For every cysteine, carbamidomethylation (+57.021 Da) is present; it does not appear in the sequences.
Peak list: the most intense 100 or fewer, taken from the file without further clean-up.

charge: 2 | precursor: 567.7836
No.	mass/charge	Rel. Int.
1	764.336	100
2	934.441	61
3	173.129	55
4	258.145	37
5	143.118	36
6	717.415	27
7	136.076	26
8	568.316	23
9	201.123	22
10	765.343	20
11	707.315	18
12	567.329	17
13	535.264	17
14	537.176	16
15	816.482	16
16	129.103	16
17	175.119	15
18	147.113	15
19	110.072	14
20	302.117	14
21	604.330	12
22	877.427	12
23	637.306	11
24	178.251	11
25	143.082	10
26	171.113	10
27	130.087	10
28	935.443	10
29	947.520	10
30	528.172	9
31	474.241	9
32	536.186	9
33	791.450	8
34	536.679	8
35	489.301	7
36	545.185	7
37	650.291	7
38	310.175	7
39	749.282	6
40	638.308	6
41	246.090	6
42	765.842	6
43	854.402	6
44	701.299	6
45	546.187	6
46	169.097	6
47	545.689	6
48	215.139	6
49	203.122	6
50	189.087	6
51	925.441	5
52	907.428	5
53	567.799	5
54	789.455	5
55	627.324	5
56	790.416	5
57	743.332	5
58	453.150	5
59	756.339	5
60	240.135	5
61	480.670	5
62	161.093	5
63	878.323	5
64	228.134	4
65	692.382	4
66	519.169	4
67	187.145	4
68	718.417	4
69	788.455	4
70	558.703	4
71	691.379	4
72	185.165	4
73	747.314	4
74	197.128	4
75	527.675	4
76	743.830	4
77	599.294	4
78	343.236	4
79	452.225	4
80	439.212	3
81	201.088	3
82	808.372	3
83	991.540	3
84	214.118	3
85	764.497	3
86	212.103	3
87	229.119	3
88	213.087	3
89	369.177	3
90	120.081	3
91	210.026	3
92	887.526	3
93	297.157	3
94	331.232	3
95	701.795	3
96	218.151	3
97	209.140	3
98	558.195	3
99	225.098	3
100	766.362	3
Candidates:
* SLGLGGDSCLR: 99%
PTMs: only the fixed ones | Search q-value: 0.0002 | Measured neutral mass: 1133.553 Da | Residues the ladder does not order: S1-L2, S8-L10
Labelled peaks:
764.34 → y7
934.44 → y9
173.13 → a2
258.15 → b3
201.12 → b2
765.34 → y7 M+1
707.32 → y6
535.26 → y4
175.12 → y1
877.43 → y8
935.44 → y9 M+1
650.29 → y5
240.14 → b3-18
228.13 → internal GLG
747.31 → y7-17
439.21 → y8^2

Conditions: The sample analysed here came from Moorella thermoacetica ATCC 39073. The sample: strain: ATCC 39073. The peptides result from digestion with trypsin. MS2 spectra: HCD, acquired on Orbitrap Fusion Lumos.